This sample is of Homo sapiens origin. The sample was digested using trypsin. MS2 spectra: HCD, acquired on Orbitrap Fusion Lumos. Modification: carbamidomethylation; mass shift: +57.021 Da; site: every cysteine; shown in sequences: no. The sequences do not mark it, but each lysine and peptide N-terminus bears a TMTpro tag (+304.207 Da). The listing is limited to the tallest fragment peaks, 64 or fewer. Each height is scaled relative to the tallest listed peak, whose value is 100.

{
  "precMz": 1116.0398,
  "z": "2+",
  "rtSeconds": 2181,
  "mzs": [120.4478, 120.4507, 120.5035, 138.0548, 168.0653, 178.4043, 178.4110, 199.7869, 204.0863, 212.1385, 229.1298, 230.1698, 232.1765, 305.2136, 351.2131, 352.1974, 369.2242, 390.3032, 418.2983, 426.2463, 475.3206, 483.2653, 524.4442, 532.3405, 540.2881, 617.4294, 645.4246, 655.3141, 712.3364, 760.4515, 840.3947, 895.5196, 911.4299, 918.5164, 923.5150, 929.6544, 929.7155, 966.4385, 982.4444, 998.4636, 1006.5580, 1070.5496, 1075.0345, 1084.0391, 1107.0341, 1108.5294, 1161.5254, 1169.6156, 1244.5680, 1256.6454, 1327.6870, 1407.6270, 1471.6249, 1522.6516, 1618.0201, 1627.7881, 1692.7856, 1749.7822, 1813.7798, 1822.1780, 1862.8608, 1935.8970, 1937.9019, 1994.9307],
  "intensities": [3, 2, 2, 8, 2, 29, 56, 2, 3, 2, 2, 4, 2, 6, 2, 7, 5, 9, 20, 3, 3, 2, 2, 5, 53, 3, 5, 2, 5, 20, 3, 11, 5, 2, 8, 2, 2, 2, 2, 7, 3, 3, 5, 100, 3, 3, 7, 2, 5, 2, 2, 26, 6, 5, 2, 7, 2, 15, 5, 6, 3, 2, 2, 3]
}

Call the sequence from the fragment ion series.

Precursor m/z = 1116.0398, charge = 2+, neutral mass = 2230.065 Da.

The y ladder begins at 19.018 (water plus a proton) and is read from the C-terminus:
y(n) 369.2242: +350.2064 = an unresolved gap
y(n) 426.2463: +57.0221 = G
y(n) 483.2653: +57.0190 = G
y(n) 540.2881: +57.0228 = G
y(n) 655.3141: +115.0260 = perhaps D
y(n) 712.3364: +57.0223 = G
y(n) 840.3947: +128.0583 = Q
y(n) 911.4299: +71.0352 = A
y(n) 998.4636: +87.0337 = S
y(n) 1161.5254: +163.0618 = Y
y(n) 1471.6249: +310.0995 = possibly M(+15.99) + Y (order not shown)
y(n) 1813.7798: +342.1549 = an unresolved gap
How far from the last y ion to MH+? 417.29 = L/I with the terminal +304.21

The b ladder begins at 1.007 (a proton) and is read from the N-terminus:
b1 418.2983: +417.2910 = L/I with the terminal +304.21
b2 475.3206: +57.0223 = G
b3 532.3405: +57.0199 = G
b4 645.4246: +113.0841 = L/I
b5 760.4515: +115.0269 = D
b6 923.5150: +163.0635 = Y
b7 1070.5496: +147.0346 = M(+15.99)
b(n) 1862.8608: +792.3112 = an unresolved gap
Gap from the last b ion to MH+ - H2O: 350.20 = an unresolved gap

Sequence with mass gaps: LGGLDYM(ox)YSAQG[115.0260]GGG[350.2064]. Leu and Ile weigh the same, so both are written L.

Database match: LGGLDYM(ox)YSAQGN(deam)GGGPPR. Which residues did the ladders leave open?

115.0260: N(deam), 115.027 by calculation
350.2064: PPR, 350.207 by calculation
The whole peptide comes to 2230.065 Da, against 2230.065 measured.

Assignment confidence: 99%
Ions assigned:
whole tag	305.21
y3-H2O	351.21
y3-NH3	352.20
y3	369.22
a1	390.30
b1	418.30
y4	426.25
b2	475.32
y5	483.27
b3	532.34
y6	540.29
a4	617.43
b4	645.42
y7	655.31
y8	712.34
b5	760.45
y9	840.39
a6	895.52
y10	911.43
b6	923.52
y11	998.46
b7-CH4SO	1006.56
b7	1070.55
precursor-CH4SO^2	1084.04
precursor-H2O^2	1107.03
y12	1161.53
b8-CH4SO	1169.62
y13-CH4SO	1244.57
b9-CH4SO	1256.65
b10-CH4SO	1327.69
y14-CH4SO	1407.63
y14	1471.62
y15-CH4SO	1522.65
b13-CH4SO	1627.79
y18-CH4SO	1749.78
y18	1813.78
b16	1862.86